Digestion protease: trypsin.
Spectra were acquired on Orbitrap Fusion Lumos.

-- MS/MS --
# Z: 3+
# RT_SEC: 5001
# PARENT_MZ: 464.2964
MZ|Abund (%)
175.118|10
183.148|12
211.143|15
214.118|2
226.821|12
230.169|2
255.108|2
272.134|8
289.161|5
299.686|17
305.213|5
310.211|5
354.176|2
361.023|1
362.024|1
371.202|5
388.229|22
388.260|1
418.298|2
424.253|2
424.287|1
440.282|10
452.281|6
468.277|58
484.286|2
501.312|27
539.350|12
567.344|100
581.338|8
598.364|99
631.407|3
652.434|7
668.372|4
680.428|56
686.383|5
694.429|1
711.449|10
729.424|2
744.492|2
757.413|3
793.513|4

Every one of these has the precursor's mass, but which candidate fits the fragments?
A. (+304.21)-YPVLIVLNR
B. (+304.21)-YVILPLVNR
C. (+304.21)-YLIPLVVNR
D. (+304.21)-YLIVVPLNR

B fits best.

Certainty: 0.99
Explained peaks: 175.118 (y1) | 183.148 (internal LP-CO) | 211.143 (internal LP) | 214.118 (internal VN) | 272.134 (y2-NH3) | 289.161 (y2) | 299.686 (y5^2+) | 305.213 (intact tag) | 310.211 (internal PLV) | 371.202 (y3-NH3) | 388.229 (y3) | 424.253 (internal PLVN) | 440.282 (a1) | 468.277 (b1) | 484.286 (y4-NH3) | 501.312 (y4) | 539.350 (a2) | 567.344 (b2) | 581.338 (y5-NH3) | 598.364 (y5) | 652.434 (a3) | 680.428 (b3) | 694.429 (y6-NH3) | 711.449 (y6) | 793.513 (b4)